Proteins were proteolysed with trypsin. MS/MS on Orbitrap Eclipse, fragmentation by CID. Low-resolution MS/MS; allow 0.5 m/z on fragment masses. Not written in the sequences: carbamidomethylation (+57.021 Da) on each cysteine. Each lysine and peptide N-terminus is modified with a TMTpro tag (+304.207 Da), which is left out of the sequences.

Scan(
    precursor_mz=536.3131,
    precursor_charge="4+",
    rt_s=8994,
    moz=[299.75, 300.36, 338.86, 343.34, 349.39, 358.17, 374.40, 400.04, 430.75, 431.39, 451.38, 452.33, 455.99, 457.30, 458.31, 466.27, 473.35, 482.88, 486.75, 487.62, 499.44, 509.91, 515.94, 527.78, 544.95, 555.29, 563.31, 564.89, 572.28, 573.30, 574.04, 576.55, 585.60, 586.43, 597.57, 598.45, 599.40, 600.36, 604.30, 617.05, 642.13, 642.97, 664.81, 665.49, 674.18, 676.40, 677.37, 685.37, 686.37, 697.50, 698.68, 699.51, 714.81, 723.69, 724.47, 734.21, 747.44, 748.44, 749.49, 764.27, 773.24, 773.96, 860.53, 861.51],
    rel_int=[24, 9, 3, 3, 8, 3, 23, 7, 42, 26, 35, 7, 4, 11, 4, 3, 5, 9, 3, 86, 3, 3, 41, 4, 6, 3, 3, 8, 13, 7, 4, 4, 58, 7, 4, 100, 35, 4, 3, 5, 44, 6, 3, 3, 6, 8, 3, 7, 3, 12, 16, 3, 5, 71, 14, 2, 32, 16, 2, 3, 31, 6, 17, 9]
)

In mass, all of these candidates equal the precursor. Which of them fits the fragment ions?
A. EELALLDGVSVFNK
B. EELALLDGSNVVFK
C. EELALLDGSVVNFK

Final answer: B, EELALLDGSNVVFK.

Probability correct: 99%
Fragment ions: 598.45 y2 | 723.69 b11 2+ | 585.60 y8 2+ | 642.13 y9 2+ | 599.40 y2 iso1 | 451.38 y1 | 747.44 b4 | 773.24 b12 2+ | 299.75 y2 2+ | 374.40 b4 2+ | 860.53 b5 | 698.68 y10 2+ | 748.44 b4 iso1 | 697.50 y3 | 861.51 b5 iso1 | 676.40 b3 | 452.33 y1 iso1 | 563.31 b2 | 677.37 b3 iso1